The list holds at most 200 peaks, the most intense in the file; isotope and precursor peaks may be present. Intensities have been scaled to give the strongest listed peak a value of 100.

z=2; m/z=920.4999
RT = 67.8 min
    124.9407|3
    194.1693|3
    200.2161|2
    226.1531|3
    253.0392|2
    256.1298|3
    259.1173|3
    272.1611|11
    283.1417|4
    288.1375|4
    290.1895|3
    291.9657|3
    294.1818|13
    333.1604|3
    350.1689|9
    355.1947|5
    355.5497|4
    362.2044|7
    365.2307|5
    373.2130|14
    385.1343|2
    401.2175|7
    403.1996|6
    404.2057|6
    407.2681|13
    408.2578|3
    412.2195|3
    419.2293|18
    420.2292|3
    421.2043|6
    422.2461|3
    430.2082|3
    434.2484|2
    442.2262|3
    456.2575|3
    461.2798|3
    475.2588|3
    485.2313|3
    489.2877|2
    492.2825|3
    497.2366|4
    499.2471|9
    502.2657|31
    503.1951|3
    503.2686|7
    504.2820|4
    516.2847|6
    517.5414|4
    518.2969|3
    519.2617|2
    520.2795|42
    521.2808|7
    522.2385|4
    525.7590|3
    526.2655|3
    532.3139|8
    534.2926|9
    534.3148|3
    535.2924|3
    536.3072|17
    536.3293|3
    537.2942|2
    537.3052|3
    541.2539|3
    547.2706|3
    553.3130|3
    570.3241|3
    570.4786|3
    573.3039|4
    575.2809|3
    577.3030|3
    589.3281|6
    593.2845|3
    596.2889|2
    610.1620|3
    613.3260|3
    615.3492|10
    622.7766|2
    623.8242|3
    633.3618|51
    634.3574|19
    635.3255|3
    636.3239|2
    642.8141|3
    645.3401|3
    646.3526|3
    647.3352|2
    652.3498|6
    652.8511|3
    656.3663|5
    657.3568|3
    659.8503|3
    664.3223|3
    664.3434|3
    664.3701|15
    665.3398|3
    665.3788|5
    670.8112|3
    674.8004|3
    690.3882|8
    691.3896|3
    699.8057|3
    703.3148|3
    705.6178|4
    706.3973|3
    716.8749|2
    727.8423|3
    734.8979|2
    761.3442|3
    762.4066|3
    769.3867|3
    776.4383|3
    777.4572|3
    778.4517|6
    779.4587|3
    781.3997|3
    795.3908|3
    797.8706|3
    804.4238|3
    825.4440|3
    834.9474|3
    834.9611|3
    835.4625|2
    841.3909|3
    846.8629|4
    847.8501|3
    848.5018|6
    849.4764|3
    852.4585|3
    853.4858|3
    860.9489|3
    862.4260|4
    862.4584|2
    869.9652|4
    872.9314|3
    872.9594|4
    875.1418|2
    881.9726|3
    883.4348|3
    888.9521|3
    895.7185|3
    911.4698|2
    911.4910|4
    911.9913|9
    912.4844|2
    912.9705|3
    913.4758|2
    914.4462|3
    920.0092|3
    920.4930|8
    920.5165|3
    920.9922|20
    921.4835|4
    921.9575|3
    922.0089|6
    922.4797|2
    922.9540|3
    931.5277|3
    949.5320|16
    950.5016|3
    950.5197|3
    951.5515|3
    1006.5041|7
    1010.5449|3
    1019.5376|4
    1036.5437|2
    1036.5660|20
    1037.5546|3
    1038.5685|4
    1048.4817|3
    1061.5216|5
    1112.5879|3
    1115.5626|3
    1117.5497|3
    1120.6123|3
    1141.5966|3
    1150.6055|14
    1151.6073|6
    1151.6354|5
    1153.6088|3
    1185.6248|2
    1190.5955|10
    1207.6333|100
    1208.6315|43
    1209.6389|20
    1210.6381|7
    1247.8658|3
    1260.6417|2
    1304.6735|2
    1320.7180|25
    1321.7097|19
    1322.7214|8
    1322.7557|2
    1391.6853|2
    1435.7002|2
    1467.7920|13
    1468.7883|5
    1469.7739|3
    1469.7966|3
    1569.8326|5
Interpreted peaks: y3 (373.21), y4 (520.28), y5 (633.36), y6 (762.41), b3 (430.21), b7 (931.53), b9 (1207.63), b10 (1320.72), b11 (1467.79), y3-18 (355.19), y4-18 (502.27), y5-18 (615.35), y9-18 (1151.64), b4-17 (526.27), b10-17^2+ (652.35), prec-18^2+ (911.49), prec-17^2+ (911.99), y4-18 13C (503.27), y4 13C (521.28), b10-17^2+ 13C (652.85), b9 13C (1208.63), b9 13C2 (1209.64), b9 13C3 (1210.64), b11 13C (1468.79), b11 13C2 (1469.80)
Ranked matches: {"WDKLKLFFELFPEK": "50%"}
Measured neutral mass: 1838.985 Da

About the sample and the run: The sample is from Homo sapiens. The study asks which C-terminal tail residues of glucagon-family class B1 GPCRs (GCGR, GIPR, GLP-1R) become phosphorylated after agonist stimulation. In this bottom-up dataset, HEK293-derived cells transiently expressing FLAG-tagged GCGR or GIPR were stimulated for 10 min with 1 µM native peptide agonist or DMSO vehicle. In a further GCGR experiment, cells were treated with a biotinylated agonist or antagonist and the receptor was enriched on streptavidin. Receptors were immunoprecipitated or enriched and digested with trypsin for phosphopeptide quantification. The sample: strain: FreeStyle 293-F; material: cells; treatment: vehicle (DMSO); time: 10 min. Protease: trypsin.